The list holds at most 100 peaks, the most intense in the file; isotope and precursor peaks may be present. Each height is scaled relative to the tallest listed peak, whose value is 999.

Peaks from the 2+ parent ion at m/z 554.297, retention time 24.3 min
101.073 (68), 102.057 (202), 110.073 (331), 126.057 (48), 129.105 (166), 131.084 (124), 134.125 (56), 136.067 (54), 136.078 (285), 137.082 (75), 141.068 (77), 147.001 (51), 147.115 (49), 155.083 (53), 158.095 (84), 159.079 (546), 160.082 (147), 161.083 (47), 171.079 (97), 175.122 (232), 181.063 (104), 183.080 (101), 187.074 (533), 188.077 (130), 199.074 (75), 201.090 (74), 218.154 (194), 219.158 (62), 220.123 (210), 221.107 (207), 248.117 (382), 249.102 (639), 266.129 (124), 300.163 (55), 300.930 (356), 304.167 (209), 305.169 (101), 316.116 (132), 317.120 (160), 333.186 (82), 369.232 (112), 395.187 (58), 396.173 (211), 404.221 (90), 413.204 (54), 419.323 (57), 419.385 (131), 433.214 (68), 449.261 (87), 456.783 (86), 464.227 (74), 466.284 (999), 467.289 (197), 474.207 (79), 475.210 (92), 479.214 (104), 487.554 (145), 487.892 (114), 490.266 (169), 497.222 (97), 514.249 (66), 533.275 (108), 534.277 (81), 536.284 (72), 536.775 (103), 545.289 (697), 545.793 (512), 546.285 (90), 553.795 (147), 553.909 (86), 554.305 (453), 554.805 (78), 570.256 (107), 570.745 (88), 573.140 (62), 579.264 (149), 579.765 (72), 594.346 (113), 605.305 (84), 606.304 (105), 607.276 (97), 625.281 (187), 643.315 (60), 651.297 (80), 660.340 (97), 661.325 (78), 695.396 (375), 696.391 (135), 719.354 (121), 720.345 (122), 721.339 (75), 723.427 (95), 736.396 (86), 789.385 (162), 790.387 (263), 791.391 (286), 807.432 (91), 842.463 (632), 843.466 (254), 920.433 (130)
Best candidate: QHFTQPPPR (prob. 99%)
Mods: none | Elemental formula: C50H74N16O13 | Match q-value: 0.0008 | Source protein: DNA topoisomerase 1 (topA, A0A1D2KVS2) | Organism: Brochothrix thermosphacta | Observed mass: 1106.579 Da | Order not fixed by the main ion series: none
Peak identities: 101.073 = a1+, 110.073 = imm(H), 158.095 = y1-NH3+, 175.122 = y1+, 248.117 = b2-H2O+, 249.102 = b2-NH3+, 266.129 = b2+, 369.232 = y3+, 395.187 = b3-H2O+, 396.173 = b3-NH3+, 413.204 = b3+, 449.261 = y4-NH3+, 466.284 = y4+, 467.289 = y4+ M+1, 490.266 = y8++, 497.222 = b4-NH3+, 514.249 = b4+, 545.289 = precursor-H2O++, 545.793 = precursor-H2O++ M+1, 594.346 = y5+, 625.281 = b5-NH3+, 695.396 = y6+, 842.463 = y7+, 843.466 = y7+ M+1

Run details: The sample: material: bacterial cells; medium: meat simulation medium; time: exponential growth phase. Proteolytic enzyme: trypsin. The fragmentation method was HCD, and the measurements were made on Q Exactive HF-X.